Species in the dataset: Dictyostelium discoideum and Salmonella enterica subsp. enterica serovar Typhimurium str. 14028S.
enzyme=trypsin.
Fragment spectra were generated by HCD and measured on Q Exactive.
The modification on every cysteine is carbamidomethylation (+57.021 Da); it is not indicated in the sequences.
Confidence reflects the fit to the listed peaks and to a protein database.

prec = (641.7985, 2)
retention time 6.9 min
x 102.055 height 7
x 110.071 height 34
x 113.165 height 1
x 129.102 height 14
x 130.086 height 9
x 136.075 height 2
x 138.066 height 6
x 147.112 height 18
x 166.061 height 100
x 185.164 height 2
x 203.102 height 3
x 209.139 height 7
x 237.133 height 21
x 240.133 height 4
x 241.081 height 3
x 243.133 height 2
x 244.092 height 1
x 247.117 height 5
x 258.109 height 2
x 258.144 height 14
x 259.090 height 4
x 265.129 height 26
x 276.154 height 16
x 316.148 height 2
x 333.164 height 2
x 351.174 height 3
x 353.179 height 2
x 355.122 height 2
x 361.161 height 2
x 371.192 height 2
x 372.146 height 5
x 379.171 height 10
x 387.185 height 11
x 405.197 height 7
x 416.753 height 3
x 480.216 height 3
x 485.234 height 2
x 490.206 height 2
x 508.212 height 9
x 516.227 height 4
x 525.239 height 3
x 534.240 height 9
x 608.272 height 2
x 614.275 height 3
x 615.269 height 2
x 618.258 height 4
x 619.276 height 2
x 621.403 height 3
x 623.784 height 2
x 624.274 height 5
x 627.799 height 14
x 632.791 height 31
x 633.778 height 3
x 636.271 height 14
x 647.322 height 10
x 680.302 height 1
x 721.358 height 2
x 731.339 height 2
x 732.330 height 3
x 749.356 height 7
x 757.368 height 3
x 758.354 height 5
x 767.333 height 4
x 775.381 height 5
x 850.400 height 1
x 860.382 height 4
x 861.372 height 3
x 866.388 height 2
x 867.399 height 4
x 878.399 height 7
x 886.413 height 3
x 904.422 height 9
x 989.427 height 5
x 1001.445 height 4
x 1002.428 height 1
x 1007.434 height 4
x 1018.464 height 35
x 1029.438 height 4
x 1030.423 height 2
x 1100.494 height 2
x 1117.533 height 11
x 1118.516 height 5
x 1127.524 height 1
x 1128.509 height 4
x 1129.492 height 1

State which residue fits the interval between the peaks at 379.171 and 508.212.
The residue matching the gap of 129.041 is glutamate (E), residue mass 129.043.

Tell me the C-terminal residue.
Lysine (K)

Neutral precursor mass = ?
1281.582 Da, from (m/z − 1.00728) × 2.

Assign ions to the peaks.
102.055 -> Imm-E, 110.071 -> Imm-H, 129.102 -> y1-H2O, 130.086 -> y1-NH3, 138.066 -> a1, 147.112 -> y1, 166.061 -> b1, 237.133 -> a2, 241.081 -> internal EE-H2O, 243.133 -> internal LE, 244.092 -> internal NE, 247.117 -> b2-H2O, 258.109 -> internal EQ, 258.144 -> y2-H2O, 259.090 -> internal EE, 265.129 -> b2, 276.154 -> y2, 351.174 -> a3, 353.179 -> internal EQL-H2O, 361.161 -> b3-H2O, 371.192 -> internal EQL, 379.171 -> b3, 387.185 -> y3-H2O, 405.197 -> y3, 480.216 -> a4, 485.234 -> internal NEQL, 490.206 -> b4-H2O, 508.212 -> b4, 516.227 -> y4-H2O, 534.240 -> y4, 608.272 -> a5, 618.258 -> b5-H2O, 632.791 -> prec-H2O++, 636.271 -> b5, 647.322 -> y5, 721.358 -> a6, 731.339 -> b6-H2O, 732.330 -> b6-NH3, 749.356 -> b6, 757.368 -> y6-H2O, 758.354 -> y6-NH3, 775.381 -> y6, 850.400 -> a7, 860.382 -> b7-H2O, 861.372 -> b7-NH3, 878.399 -> b7, 886.413 -> y7-H2O, 904.422 -> y7, 989.427 -> b8-H2O, 1001.445 -> y8-NH3, 1007.434 -> b8, 1018.464 -> y8, 1117.533 -> y9

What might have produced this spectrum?
[+27.9949]-HVNEQLEEEK
Confidence in the match: 90%
Runners-up: none found